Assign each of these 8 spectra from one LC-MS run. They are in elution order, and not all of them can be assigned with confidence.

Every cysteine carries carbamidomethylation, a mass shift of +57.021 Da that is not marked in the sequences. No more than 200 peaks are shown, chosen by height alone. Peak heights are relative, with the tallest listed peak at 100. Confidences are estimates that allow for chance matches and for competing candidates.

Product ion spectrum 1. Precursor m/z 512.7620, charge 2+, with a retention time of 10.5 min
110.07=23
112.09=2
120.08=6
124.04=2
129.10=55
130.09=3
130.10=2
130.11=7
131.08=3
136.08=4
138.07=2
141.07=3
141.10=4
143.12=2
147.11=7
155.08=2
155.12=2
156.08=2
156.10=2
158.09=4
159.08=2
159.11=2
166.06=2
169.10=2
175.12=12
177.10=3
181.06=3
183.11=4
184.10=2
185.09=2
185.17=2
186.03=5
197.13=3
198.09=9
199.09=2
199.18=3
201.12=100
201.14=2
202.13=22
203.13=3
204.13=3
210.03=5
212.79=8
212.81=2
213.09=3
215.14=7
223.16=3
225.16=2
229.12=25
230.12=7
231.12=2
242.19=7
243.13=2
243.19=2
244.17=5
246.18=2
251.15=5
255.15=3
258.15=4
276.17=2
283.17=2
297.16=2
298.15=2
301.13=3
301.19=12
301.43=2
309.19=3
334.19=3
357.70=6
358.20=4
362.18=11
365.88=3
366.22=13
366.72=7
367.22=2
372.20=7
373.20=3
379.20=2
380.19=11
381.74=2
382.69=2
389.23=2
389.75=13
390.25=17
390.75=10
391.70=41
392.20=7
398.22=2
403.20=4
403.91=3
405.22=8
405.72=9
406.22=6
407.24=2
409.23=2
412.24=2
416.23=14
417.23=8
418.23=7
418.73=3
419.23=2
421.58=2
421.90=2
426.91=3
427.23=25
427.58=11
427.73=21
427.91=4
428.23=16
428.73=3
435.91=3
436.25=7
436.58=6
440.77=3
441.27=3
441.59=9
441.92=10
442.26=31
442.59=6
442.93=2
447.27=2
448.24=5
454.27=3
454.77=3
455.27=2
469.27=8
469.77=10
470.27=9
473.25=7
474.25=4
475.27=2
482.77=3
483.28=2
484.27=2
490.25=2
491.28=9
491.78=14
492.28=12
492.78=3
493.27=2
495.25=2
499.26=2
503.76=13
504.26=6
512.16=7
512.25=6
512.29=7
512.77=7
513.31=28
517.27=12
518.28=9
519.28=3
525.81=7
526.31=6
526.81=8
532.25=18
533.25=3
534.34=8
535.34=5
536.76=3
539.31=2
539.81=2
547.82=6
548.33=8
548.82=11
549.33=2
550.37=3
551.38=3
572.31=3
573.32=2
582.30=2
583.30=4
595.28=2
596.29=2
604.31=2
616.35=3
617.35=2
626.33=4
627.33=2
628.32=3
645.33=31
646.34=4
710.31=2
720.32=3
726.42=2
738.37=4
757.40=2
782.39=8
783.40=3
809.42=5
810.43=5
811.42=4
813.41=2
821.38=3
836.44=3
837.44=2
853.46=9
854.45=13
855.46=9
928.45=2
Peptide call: ELHLENNR, 95%
Theoretical neutral mass: 1023.5098 Da; Error: -0.3 ppm; Species: Danio rerio; Precursor neutral mass: 1023.509 Da
What each peak is: 175.12 y1, 403.20 y3, 532.25 y4, 645.33 y5, 782.39 y6, 391.70 y6 2+, 448.24 y7 2+, 243.13 b2, 380.19 b3, 493.27 b4, 158.09 y1-NH3, 382.69 y6-H2O 2+, 362.18 b3-H2O, 475.27 b4-H2O, 604.31 b5-H2O, 215.14 a2, 503.76 precursor-H2O 2+, 110.07 immonium H, 112.09 immonium R-NH3, 392.20 y6 2+ M+1, 504.26 precursor-H2O 2+ M+1, 533.25 y4 M+1, 646.34 y5 M+1, 783.40 y6 M+1

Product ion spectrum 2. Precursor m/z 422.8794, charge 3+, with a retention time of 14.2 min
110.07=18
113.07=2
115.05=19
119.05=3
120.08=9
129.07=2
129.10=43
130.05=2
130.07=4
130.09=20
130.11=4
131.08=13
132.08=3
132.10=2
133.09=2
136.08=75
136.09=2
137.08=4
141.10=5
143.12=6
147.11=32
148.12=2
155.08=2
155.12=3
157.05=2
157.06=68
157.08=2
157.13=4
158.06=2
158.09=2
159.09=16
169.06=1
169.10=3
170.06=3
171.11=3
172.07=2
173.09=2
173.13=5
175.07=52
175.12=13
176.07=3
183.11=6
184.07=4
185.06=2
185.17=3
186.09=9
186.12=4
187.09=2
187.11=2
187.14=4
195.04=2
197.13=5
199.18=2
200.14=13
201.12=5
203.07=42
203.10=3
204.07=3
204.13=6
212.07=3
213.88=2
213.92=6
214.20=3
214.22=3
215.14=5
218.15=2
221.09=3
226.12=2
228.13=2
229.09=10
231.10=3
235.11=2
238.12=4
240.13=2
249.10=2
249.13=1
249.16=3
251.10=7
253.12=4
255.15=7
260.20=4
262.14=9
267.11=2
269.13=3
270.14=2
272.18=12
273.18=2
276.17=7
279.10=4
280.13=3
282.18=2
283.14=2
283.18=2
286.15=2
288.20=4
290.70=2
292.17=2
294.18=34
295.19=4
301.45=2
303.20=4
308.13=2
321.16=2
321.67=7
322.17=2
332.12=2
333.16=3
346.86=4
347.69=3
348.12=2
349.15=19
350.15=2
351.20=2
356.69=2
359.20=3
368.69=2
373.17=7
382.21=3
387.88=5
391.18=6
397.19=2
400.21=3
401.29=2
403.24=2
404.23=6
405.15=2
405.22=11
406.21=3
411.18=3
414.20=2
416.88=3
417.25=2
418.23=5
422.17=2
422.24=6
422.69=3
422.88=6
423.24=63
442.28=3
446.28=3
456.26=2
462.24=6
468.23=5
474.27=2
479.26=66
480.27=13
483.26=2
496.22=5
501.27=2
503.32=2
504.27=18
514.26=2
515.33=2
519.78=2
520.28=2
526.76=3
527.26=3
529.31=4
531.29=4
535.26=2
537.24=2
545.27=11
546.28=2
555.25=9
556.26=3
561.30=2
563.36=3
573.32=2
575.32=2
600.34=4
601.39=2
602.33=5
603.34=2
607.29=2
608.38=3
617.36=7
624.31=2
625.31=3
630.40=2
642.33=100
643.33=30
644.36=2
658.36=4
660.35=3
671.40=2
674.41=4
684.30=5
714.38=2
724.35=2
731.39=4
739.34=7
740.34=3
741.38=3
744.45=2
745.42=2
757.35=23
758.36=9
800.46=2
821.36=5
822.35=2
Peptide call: ERPGDEHWIK, 65%
Precursor neutral mass: 1265.616 Da
What each peak is: 147.11 y1, 260.20 y2, 446.28 y3, 292.17 y4 2+, 356.69 y5 2+, 414.20 y6 2+, 286.15 b2, 555.25 b5, 684.30 b6, 821.36 b7, 411.18 b7 2+, 129.10 y1-H2O, 130.09 y1-NH3, 347.69 y5-H2O 2+, 269.13 b2-NH3, 537.24 b5-H2O, 527.26 a5, 422.88 precursor 3+, 110.07 immonium H, 159.09 immonium W, 148.12 y1 M+1, 556.26 b5 M+1

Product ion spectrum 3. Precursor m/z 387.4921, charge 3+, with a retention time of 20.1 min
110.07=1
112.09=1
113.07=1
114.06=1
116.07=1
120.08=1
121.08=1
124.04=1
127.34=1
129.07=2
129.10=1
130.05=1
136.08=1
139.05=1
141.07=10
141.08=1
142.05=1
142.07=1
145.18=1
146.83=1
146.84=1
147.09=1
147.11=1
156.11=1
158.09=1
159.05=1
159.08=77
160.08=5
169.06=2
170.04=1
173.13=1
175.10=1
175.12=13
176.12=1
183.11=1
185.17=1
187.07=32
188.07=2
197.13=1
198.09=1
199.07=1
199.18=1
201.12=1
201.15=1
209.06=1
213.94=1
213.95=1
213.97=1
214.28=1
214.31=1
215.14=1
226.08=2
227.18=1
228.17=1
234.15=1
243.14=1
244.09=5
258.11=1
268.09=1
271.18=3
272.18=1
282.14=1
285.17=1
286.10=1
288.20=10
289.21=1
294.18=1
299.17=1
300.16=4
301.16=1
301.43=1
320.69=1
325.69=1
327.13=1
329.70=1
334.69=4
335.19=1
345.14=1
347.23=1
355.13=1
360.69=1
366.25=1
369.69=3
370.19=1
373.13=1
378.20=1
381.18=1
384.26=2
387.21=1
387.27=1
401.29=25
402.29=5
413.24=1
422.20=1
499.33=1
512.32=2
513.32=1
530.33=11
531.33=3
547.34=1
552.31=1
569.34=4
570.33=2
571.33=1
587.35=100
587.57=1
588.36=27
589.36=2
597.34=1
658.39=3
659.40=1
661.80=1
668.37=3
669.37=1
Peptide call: no peptide assigned
Precursor neutral mass: 1159.454 Da

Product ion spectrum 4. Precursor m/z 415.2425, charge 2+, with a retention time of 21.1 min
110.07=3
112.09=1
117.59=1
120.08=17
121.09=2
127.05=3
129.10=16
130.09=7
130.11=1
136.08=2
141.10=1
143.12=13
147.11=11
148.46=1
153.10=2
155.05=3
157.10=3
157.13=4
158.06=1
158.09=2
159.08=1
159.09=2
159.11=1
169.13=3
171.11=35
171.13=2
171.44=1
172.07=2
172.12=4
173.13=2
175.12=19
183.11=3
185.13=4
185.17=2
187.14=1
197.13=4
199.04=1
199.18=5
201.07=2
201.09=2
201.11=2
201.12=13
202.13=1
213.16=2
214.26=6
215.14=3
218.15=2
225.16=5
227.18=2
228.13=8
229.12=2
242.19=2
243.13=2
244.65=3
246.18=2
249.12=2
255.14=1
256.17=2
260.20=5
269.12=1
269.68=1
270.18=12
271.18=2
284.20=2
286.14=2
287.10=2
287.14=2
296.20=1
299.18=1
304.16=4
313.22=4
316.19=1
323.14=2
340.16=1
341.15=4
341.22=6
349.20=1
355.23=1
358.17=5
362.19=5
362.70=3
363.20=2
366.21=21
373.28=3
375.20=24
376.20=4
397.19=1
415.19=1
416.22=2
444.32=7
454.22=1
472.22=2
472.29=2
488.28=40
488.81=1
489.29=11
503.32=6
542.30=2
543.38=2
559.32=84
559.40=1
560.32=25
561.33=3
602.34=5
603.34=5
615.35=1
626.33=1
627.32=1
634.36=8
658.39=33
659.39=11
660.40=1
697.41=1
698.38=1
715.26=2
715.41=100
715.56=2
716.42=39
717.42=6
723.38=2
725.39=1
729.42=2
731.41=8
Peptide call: GNDVALLK, 85%
Theoretical neutral mass: 828.4705 Da; Error: -0.1 ppm; Species: Danio rerio; Precursor neutral mass: 828.470 Da
What each peak is: 147.11 y1, 260.20 y2, 373.28 y3, 444.32 y4, 543.38 y5, 172.07 b2, 287.10 b3, 129.10 y1-H2O, 130.09 y1-NH3, 242.19 y2-H2O, 155.05 b2-NH3, 130.11 y1-H2O M+1

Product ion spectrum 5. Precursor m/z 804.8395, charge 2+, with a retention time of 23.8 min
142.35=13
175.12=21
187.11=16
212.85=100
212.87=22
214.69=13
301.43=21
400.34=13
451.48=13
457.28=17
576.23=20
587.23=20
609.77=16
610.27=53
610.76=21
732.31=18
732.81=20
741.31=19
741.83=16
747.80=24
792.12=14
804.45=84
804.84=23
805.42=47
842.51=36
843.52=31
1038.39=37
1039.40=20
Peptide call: none found
Precursor neutral mass: 1607.664 Da

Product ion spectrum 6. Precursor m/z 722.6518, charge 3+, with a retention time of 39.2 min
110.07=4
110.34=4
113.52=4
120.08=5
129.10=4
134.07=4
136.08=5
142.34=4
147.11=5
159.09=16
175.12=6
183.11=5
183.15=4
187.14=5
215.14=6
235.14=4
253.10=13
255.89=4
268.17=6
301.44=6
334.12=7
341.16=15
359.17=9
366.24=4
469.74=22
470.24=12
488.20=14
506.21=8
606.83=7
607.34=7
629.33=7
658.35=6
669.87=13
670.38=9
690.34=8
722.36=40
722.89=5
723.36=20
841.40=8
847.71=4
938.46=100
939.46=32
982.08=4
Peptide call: no reliable match
Precursor neutral mass: 2164.934 Da
A peptide near this m/z would explain some peaks: ATWM[Oxidation]PPDEPVER (2+, m/z 722.33): 175.12 y1, 359.17 b3, 506.21 b4, 629.33 y5, 841.40 y7, 938.46 y8

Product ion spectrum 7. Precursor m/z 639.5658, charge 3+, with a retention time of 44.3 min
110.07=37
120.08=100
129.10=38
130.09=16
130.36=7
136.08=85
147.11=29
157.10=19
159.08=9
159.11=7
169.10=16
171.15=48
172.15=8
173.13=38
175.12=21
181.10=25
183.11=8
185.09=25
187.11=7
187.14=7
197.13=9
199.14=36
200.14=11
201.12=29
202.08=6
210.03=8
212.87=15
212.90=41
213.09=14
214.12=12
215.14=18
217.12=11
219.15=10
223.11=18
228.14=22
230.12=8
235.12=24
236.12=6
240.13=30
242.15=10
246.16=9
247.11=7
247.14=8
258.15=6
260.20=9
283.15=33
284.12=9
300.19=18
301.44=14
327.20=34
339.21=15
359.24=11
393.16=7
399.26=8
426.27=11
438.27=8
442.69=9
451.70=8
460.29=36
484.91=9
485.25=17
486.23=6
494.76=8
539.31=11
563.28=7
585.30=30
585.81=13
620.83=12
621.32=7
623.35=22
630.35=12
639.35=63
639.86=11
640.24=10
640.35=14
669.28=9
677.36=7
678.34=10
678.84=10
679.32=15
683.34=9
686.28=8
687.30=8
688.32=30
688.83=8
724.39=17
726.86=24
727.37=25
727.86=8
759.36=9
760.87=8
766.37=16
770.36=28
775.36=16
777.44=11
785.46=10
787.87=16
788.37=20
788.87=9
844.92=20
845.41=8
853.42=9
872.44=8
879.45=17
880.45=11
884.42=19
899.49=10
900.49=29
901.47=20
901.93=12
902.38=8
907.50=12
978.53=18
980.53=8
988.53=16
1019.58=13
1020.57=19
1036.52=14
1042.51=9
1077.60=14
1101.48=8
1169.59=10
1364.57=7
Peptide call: unassigned
Precursor neutral mass: 1915.676 Da
A peptide near this m/z would explain some peaks: SIVVLFDNDKK (2+, m/z 639.36): 147.11 y1, 201.12 b2, 300.19 b3, 399.26 b4, 879.45 y7, 978.53 y8, 1077.60 y9

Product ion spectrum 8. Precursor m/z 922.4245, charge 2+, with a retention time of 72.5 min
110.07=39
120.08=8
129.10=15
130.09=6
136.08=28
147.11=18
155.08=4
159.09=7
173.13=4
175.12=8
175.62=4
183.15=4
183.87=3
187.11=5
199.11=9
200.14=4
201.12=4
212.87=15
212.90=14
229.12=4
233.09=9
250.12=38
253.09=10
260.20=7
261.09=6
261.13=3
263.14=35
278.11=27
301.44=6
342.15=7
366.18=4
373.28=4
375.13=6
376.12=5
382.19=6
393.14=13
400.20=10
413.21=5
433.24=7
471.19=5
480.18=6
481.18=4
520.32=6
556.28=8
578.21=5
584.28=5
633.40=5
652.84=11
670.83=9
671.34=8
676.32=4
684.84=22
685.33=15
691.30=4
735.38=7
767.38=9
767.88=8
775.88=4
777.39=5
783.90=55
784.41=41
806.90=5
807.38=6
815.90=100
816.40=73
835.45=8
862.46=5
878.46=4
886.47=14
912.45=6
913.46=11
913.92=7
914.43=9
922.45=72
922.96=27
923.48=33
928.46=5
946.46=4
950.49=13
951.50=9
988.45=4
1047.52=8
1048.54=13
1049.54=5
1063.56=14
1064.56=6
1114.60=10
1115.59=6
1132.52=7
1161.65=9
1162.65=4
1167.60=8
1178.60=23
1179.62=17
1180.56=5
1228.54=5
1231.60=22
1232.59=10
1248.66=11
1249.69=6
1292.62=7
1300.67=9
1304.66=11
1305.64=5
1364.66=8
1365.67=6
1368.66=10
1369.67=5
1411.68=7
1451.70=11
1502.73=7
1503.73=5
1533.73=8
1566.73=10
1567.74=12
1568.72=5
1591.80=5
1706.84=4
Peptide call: not identified
Precursor neutral mass: 1842.834 Da

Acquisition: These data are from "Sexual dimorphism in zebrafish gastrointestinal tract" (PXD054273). Organism: Danio rerio. Sample details: material: gastrointestinal tract. Digested with trypsin. Fragmentation was carried out by HCD, with Q Exactive HF as the instrument.